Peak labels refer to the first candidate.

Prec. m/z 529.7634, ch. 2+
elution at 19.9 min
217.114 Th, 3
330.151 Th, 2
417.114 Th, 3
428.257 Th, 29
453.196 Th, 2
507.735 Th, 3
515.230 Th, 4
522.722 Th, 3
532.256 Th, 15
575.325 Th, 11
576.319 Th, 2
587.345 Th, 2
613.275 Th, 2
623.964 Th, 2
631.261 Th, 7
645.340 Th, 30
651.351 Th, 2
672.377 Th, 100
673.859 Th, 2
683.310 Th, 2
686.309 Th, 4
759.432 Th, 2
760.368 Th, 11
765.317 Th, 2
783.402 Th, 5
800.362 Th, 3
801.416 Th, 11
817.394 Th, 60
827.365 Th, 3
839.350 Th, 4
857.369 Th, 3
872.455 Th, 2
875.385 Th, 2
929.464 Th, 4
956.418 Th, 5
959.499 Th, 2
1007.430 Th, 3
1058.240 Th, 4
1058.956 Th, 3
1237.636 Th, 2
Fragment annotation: y_4 428.257, y_5 575.325, y_6 672.377, y_7 801.416, y_8 872.455, y_9 929.464, b_6 631.261, y_7-18 783.402, y_5 isotope 576.319
Peptide: EGAEPFPVGR
Confidence: 0.99
Other candidates: -
Chemical formula: C47H71N13O15; Theoretical neutral mass: 1057.5193 Da; Mass error: -6.6 ppm; Share of listed intensity explained: 47%; Backbone bonds with an ion: 6 of 9; Organism: Homo sapiens; Residues the ladder does not order: P7-R10

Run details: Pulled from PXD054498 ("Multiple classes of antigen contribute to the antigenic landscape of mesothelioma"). Species of origin: Homo sapiens. The sample: material: pleural effusion cells; clinical group: epithelioid malignant pleural mesothelioma; extract: HLA class I peptides (W6/32 immunoprecipitation). No enzymatic digestion preceded the measurement of these peptides. These spectra were measured on Bruker Daltonics timsTOF series.